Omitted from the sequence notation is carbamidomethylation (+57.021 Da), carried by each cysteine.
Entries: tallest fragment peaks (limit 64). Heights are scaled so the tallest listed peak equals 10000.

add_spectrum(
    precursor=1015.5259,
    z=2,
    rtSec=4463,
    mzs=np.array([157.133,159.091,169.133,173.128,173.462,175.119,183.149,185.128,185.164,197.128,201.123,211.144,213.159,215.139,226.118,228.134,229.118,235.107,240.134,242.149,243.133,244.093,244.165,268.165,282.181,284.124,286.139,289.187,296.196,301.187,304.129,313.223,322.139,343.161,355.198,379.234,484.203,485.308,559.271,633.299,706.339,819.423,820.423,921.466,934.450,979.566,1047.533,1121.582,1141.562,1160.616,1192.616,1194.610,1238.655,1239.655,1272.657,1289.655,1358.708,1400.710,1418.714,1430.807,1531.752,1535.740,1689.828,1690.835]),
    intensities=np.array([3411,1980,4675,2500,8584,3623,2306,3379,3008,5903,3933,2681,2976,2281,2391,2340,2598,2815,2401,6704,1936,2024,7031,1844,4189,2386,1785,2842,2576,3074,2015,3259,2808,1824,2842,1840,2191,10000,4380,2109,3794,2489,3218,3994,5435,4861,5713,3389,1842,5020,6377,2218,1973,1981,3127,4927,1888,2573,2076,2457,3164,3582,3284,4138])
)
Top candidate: ALGVGTNQEIIDLFGEEPK 99%
Molecular formula: C90H144N22O31
Theoretical neutral mass: 2029.0368 Da
Error: +0.2 ppm
Cleavages seen: 12 of 18
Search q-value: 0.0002
Measured neutral mass: 2029.037 Da
Order taken from the database: A1-L2, G5-T6, N7-Q8, G15-E17, P18-K19
Explained peaks: 244.165 is y2; 559.271 is y5; 706.339 is y6; 819.423 is y7; 934.450 is y8; 1047.533 is y9; 1160.616 is y10; 1289.655 is y11; 1531.752 is y13; 1689.828 is y15; 185.128 is b2; 242.149 is b3; 355.198 is y3-H2O; 157.133 is a2; 1690.835 is y15 13C

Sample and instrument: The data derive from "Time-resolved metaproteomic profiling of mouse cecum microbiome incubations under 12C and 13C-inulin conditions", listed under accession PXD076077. Digested with trypsin. Data were collected with HCD fragmentation on Orbitrap Fusion.